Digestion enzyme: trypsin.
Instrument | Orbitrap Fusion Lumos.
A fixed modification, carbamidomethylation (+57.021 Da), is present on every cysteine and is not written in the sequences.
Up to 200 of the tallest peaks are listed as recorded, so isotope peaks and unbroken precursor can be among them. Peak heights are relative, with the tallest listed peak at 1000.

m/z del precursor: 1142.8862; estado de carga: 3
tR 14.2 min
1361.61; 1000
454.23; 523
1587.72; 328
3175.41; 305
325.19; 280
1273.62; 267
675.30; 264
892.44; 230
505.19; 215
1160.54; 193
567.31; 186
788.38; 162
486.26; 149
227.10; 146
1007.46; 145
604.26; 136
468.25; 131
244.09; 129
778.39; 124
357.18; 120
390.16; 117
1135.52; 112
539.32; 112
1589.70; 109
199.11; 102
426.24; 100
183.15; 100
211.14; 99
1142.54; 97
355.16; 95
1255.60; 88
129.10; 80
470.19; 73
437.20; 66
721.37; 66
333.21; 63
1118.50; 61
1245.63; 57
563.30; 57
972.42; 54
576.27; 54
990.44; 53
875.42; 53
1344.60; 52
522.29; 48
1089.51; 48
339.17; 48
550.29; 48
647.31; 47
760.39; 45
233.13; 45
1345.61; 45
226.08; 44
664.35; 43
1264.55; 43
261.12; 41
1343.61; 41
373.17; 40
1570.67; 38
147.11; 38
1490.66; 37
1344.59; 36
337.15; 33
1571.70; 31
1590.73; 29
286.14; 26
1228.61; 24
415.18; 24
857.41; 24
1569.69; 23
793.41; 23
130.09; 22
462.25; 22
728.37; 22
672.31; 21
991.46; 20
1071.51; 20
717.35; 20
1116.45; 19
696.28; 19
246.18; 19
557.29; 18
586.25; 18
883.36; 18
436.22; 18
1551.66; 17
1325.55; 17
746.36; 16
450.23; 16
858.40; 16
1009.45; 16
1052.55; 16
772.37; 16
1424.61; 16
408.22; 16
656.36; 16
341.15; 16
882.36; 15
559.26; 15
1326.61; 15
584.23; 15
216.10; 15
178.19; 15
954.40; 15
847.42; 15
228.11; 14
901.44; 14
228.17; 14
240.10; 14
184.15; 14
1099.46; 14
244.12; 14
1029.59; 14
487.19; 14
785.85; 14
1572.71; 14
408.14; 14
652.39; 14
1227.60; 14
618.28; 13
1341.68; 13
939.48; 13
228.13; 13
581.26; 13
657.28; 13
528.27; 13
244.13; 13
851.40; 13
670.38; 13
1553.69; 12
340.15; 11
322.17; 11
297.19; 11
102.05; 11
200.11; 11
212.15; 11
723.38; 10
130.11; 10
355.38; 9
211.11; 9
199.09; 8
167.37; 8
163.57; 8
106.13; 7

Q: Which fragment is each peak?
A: {"147.11": "y1", "246.18": "y2", "333.21": "y3", "462.25": "y4", "563.30": "y5", "664.35": "y6", "721.37": "y7", "778.39": "y8", "892.44": "y9", "1007.46": "y10", "1135.52": "y11", "1264.55": "y12", "1361.61": "y13", "1490.66": "y14", "1587.72": "y15", "373.17": "b3", "486.26": "b4", "746.36": "b6", "875.42": "b7", "990.44": "b8", "1089.51": "b9", "1160.54": "b10", "1273.62": "b11", "129.10": "y1-H2O", "130.09": "y1-NH3", "228.17": "y2-H2O", "760.39": "y8-H2O", "1118.50": "y11-NH3", "559.26": "y11-H2O++", "1343.61": "y13-H2O", "1344.59": "y13-NH3", "672.31": "y13-H2O++", "1569.69": "y15-H2O", "1570.67": "y15-NH3", "785.85": "y15-NH3++", "355.16": "b3-H2O", "468.25": "b4-H2O", "728.37": "b6-H2O", "857.41": "b7-H2O", "858.40": "b7-NH3", "972.42": "b8-H2O", "1071.51": "b9-H2O", "1255.60": "b11-H2O", "102.05": "a1", "847.42": "a7", "1245.63": "a11", "183.15": "int(LP-CO)", "199.11": "int(PE-CO)", "211.14": "int(LP)", "216.10": "int(GGT)", "226.08": "int(NE-H2O)", "227.10": "int(PE)", "228.13": "int(LN)", "233.13": "int(PY-CO)", "244.09": "int(NE)", "244.13": "int(DK)", "261.12": "int(PY)", "286.14": "int(DVA)", "325.19": "int(PLN)", "339.17": "int(LNE-H2O)", "357.18": "int(LNE)", "390.16": "int(PYE)", "415.18": "int(EDVA)", "454.23": "int(PLNE)", "470.19": "int(PEQD)", "505.19": "int(PYED)", "567.31": "int(PLNEL)", "581.26": "int(PEPEQ)", "584.23": "int(PEQDN)", "604.26": "int(PYEDV)", "675.30": "int(PYEDVA)", "130.11": "y1-H2O M+1", "184.15": "int(LP-CO) M+1", "200.11": "int(PE-CO) M+1", "212.15": "int(LP) M+1", "228.11": "int(PE) M+1", "1344.60": "y13-H2O M+1", "1345.61": "y13-H2O M+2"}

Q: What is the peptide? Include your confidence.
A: EDKLPYEDVAIPLNELPEPEQDNGGTTESVK
Confidence: very strong

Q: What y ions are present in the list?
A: y1, y2, y3, y4, y5, y6, y7, y8, y9, y10, y11, y12, y13, y14 and y15.